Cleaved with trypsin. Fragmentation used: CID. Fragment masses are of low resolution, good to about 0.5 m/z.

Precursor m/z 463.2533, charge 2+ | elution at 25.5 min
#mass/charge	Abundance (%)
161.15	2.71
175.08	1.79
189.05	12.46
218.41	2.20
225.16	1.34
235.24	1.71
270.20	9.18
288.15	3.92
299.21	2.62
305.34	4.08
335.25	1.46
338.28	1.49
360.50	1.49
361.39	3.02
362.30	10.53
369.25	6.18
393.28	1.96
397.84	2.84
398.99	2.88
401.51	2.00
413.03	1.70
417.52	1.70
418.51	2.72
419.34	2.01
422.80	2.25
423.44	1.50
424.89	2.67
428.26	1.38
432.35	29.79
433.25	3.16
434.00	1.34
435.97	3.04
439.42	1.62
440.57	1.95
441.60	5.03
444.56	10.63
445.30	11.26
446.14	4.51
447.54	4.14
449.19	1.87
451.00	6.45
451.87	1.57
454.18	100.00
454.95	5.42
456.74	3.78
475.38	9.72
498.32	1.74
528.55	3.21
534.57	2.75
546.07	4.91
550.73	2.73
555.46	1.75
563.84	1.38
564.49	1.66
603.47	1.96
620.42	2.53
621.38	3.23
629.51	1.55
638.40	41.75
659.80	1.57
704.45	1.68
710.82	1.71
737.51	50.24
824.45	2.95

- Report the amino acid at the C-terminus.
  K, lysine.

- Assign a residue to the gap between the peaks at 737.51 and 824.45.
  The two peaks differ by 86.94; this matches serine (S), residue mass 87.03.

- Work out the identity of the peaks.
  [(305.34, "y3 +TGK"), (362.30, "y4 +G"), (475.38, "y5 +L"), (638.40, "y6 +Y"), (737.51, "y7 +V"), (369.25, "y7^2+"), (824.45, "y8 +S"), (189.05, "b2 +TS"), (620.42, "y6-H2O"), (270.20, "b3-H2O"), (161.15, "a2"), (454.18, "p-H2O^2+")]

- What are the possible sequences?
  TSVYLGTGK (high)

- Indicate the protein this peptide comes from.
  Signal peptidase complex subunit 3 (CGI_10015014, K1P9Q2), residues 37 to 45.

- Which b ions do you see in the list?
  b2.